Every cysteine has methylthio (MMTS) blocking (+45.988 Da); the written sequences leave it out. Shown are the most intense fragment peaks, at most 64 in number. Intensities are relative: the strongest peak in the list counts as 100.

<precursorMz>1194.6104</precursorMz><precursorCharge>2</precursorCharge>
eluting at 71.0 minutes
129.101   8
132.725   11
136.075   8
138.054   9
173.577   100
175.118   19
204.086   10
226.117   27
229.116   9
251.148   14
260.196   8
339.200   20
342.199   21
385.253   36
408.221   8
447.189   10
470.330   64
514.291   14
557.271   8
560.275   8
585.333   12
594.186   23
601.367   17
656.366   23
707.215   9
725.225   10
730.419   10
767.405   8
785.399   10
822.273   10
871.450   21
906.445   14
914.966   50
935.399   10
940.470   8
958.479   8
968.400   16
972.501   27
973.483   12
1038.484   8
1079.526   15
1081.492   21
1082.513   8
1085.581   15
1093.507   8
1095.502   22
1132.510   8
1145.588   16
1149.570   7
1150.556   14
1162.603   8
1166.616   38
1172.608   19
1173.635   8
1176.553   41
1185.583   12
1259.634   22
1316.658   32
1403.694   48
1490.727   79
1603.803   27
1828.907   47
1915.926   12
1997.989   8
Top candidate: LDIMSPQLSSGSSLTSQAAEPLR (confident, 99%)
Formula: C100H170N28O37S | Calculated monoisotopic mass: 2387.2002 Da | Backbone bonds with an ion: 18 of 22 | Taxon: Mus musculus | Measured neutral mass: 2387.206 Da | Stretches of unproven order: L1-D2, P6-Q7, S16-Q17, P21-L22
Matched peaks:
175.118 → y1
226.117 → internal PQ
229.116 → b2
339.200 → internal PQL
342.199 → b3
385.253 → y3
447.189 → internal DIMS
514.291 → y4
560.275 → b5
585.333 → y5
656.366 → y6
767.405 → y7-NH3
871.450 → y8
906.445 → y18-NH3(2+)
914.966 → y18(2+)
958.479 → y19(2+)
972.501 → y9
1085.581 → y10
1172.608 → y11
1185.583 → prec-H2O(2+)
1259.634 → y12
1316.658 → y13
1403.694 → y14
1490.727 → y15
1603.803 → y16
1828.907 → y18
1915.926 → y19

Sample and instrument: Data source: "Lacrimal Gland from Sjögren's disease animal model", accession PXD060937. The sample is from Mus musculus. The sample: material: lacrimal gland; strain: NOR/LtJ (NOD-derived); health: Sjögren's disease model (dry eye); time: 38 weeks of age; extract: urea lysate, S-Trap tryptic digest. Digest: trypsin. Acquisition details: instrument Orbitrap Fusion ETD, fragmentation HCD.